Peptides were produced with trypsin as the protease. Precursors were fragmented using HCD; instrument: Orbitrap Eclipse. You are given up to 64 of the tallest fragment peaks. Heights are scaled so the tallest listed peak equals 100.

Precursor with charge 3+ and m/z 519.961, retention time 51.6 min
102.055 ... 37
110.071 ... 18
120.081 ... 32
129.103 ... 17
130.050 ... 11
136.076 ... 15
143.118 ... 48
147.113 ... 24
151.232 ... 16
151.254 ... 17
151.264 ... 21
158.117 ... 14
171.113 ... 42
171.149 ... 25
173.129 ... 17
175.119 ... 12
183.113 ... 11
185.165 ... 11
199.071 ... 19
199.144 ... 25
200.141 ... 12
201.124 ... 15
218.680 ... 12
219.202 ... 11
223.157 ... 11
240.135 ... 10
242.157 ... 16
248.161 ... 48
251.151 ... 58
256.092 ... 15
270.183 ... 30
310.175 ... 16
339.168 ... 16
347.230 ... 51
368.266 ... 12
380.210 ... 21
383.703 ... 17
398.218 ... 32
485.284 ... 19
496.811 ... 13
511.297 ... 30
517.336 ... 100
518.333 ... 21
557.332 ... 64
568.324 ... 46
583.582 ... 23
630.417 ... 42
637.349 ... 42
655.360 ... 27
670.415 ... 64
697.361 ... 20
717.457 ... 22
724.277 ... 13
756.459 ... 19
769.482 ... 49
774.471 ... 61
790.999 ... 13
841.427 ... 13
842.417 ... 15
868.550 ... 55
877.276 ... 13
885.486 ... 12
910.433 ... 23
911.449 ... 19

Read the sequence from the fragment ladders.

The precursor sits at m/z 519.961 with charge 3+, so the neutral mass is 1556.861 Da.

With water plus a proton (19.018) as the starting point, the y ladder from the C-terminus reads:
y1 147.113: +128.095 = K
y2 248.161: +101.048 = T
y3 347.230: +99.069 = V
y5 517.336: +170.106 = perhaps A + V, or G + L/I (order unknown)
y6 630.417: +113.081 = L/I
y7 717.457: +87.040 = S
y8 774.471: +57.014 = G
From the last y ion up to MH+: 783.40 = a stretch that the mass alone does not identify

With a proton (1.007) as the starting point, the b ladder from the N-terminus reads:
b2 251.151: +250.144 = perhaps H + L/I (order unknown)
b3 398.218: +147.067 = F
b4 511.297: +113.079 = L/I
b5 568.324: +57.027 = G
b6 655.360: +87.036 = S
b(n) 841.427: +186.067 = perhaps W, or A + D, or E + G (order unknown)

Joining the ladders at b 655.360 and y 774.471: 129.04 = E

Reading, N- to C-terminus: [gap 250.144]FLGSEGSL[gap 170.106]VTK (unresolved stretches are given as masses). I and L are not distinguished.

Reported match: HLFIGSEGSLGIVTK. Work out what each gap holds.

HL accounts for the 250.144 gap (calc. 250.143).
GI accounts for the 170.106 gap (calc. 170.106).
The whole peptide comes to 1556.856 Da, against 1556.861 measured.

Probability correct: 0.99
Matched peaks: imm E = 102.06; imm H = 110.07; imm F = 120.08; y1-H2O = 129.10; int IG-CO = 143.12; y1 = 147.11; int IG = 171.11; int SL-CO = 173.13; int SL-H2O = 183.11; int SL = 201.12; a2 = 223.16; y2 = 248.16; b2 = 251.15; int GIV = 270.18; y3 = 347.23; b3-H2O = 380.21; b7-H2O(2+) = 383.70; b3 = 398.22; b4 = 511.30; y5 = 517.34; b5 = 568.32; y6 = 630.42; b6-H2O = 637.35; b6 = 655.36; y7 = 717.46; y8-H2O = 756.46; y8 = 774.47; b8 = 841.43; b9-H2O = 910.43